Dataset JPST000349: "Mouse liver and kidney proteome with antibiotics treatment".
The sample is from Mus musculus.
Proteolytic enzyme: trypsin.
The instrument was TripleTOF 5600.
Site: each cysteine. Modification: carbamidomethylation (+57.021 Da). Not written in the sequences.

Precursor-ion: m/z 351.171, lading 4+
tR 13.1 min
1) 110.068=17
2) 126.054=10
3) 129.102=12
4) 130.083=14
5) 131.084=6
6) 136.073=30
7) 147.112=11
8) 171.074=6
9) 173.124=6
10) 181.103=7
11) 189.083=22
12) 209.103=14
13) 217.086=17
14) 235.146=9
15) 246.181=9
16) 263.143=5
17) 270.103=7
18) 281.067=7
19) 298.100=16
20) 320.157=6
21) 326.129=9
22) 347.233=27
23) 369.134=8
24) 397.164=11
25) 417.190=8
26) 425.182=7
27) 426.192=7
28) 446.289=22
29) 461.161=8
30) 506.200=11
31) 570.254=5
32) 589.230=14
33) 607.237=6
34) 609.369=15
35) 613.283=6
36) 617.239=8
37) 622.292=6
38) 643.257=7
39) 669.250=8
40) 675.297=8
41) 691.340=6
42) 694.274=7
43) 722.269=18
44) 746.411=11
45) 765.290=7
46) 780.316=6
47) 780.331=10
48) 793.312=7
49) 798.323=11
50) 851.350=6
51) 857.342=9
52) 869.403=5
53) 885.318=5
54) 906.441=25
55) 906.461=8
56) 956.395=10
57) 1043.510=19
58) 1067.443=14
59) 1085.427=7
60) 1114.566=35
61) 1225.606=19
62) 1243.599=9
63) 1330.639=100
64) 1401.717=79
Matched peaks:
y1-18: 129.102
a2: 131.084
Y immonium: 136.073
y1: 147.112
y2: 246.181
b3-18: 270.103
y3: 347.233
int(AHC): 369.134
int(SEAH): 425.182
y4: 446.289
int(CHY): 461.161
y5: 609.369
y10-18^2: 613.283
y10^2: 622.292
y6: 746.411
b7: 793.312
y7: 906.441
y8: 1043.510
y9: 1114.566
y10: 1243.599
y11: 1330.639
Matches:
- ASEAHCHYVTVK (99%)
Modified residues: only the fixed ones
Chemical formula: C60H92N18O19S
Cleavages seen: 11 of 11
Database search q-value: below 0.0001
Measured neutral mass: 1400.655 Da